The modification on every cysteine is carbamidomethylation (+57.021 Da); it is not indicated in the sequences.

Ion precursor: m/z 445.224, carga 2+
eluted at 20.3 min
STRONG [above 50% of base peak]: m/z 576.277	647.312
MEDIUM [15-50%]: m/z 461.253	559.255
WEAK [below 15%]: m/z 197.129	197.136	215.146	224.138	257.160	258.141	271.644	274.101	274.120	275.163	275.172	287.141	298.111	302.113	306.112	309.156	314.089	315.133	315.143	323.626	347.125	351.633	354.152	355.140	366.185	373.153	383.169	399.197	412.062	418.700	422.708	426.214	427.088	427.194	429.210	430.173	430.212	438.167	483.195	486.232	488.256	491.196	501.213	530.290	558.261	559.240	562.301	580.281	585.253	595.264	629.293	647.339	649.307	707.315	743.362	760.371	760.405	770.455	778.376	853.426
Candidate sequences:
* EIADWQK (prob. 99%)
PTMs: none
Explained intensity: 57%
Bonds covered: 5 of 6
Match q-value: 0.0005
Source protein: UvrABC system protein A (uvrA, A0A0H3CB72)
Position in protein: 169-175
Organism: Caulobacter vibrioides
Precursor neutral mass: 888.433 Da
Residues whose order the peaks leave open: Q6-K7
Explained peaks: 257.160: y2-18; 258.141: y2-17; 274.120: int DW-28; 275.172: y2; 302.113: int DW; 315.143: int WQ; 373.153: int ADW; 430.173: int DWQ; 461.253: y3; 486.232: int IADW; 501.213: int ADWQ; 558.261: y4-18; 559.255: y4-17; 576.277: y4; 629.293: y5-18; 647.312: y5; 743.362: y6-17; 760.405: y6

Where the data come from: Derived from Caulobacter vibrioides NA1000. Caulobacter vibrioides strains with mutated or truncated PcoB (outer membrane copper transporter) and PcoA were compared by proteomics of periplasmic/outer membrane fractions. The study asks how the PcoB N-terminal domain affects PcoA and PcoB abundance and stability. Protein digestion was performed with trypsin. The mass spectrometer used for acquisition was timsTOF Pro.